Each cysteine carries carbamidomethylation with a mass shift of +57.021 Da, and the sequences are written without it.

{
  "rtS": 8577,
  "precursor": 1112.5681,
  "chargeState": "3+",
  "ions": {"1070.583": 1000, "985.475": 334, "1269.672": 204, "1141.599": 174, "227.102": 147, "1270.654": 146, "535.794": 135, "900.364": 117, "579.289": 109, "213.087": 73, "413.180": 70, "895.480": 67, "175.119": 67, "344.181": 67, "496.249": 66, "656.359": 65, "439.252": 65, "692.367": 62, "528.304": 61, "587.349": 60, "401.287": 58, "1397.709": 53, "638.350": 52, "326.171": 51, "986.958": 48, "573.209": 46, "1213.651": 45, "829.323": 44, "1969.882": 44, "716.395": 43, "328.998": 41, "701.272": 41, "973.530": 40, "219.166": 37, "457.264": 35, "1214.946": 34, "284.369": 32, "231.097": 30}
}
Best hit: ETLLAQPAAGQATIPEWCQGAAPSGLEGELLR via the M+1 peak
Posterior probability: 90%
Monoisotopic mass: 3333.6663 Da; Bond coverage: 14 of 31; Source protein: Midasin (MDN1, Q9NU22); Position in protein: 4024-4055; Protein's organism: Homo sapiens; Measured neutral mass: 3334.682 Da (M+1 peak)
Identified fragments: [(175.119, "y(1)"), (213.087, "b(2)-18"), (227.102, "internal-PE"), (231.097, "b(2)"), (326.171, "b(3)-18"), (344.181, "b(3)"), (401.287, "y(3)"), (413.180, "internal-PEW"), (439.252, "b(4)-18"), (457.264, "b(4)"), (496.249, "internal-PAAGQA"), (528.304, "b(5)"), (535.794, "y(10)^2+"), (573.209, "internal-PEWC"), (587.349, "y(5)"), (638.350, "b(6)-18"), (656.359, "b(6)"), (701.272, "internal-PEWCQ"), (716.395, "y(6)"), (895.480, "b(9)"), (973.530, "y(9)"), (985.475, "y(18)^2+"), (1070.583, "y(10)"), (1269.672, "y(13)")]

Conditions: This one is from Homo sapiens. Experimental condition: strain: primary erythroid progenitor (CFU-E) cells; material: whole cell lysate; clinical group: healthy donor; treatment: unstimulated, growth factor deprived; method: label-free LC-MS/MS, Q Exactive. Digestion enzyme: trypsin. Method used for fragmentation: HCD.